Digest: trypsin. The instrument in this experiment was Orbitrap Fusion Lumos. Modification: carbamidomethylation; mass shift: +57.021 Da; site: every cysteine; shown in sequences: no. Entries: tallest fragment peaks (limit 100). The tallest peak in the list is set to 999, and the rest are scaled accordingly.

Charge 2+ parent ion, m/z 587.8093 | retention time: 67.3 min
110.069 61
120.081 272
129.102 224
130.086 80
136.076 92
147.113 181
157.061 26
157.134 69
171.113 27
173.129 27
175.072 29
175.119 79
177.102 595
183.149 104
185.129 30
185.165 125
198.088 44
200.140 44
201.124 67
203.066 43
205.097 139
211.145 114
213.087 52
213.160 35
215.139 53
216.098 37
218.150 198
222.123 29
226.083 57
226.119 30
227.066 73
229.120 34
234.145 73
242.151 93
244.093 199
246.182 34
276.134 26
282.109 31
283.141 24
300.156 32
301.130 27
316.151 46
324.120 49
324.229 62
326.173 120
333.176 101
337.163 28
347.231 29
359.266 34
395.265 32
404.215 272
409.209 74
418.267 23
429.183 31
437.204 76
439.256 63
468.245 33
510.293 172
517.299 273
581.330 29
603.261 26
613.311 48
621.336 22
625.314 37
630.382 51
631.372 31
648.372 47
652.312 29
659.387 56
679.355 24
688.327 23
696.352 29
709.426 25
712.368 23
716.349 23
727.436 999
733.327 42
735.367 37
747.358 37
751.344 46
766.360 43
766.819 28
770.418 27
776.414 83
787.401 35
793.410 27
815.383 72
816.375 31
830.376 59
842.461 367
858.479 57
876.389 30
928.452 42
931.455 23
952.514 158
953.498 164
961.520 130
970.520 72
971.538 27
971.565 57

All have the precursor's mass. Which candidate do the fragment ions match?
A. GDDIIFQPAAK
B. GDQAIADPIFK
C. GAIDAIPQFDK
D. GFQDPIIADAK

Answer: D

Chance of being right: 0.99
Explained peaks: imm F 120.081, y1-H2O 129.102, y1-NH3 130.086, y1 147.113, int(IA-CO) 157.134, a2 177.102, int(PI-CO) 183.149, int(IA) 185.129, y2-H2O 200.140, y2-NH3 201.124, b2 205.097, int(PI) 211.145, int(DP) 213.087, int(QD-CO) 216.098, y2 218.150, int(QD) 244.093, int(FQ) 276.134, int(IAD) 300.156, y3-NH3 316.151, int(PII) 324.229, int(DPI) 326.173, y3 333.176, int(PIIA) 395.265, y4 404.215, int(DPII) 439.256, int(PIIAD) 510.293, y5 517.299, int(PIIADA) 581.330, y6 630.382, y7-H2O 709.426, y7 727.436, y8 842.461, y9-H2O 952.514, y9-NH3 953.498, y9 970.520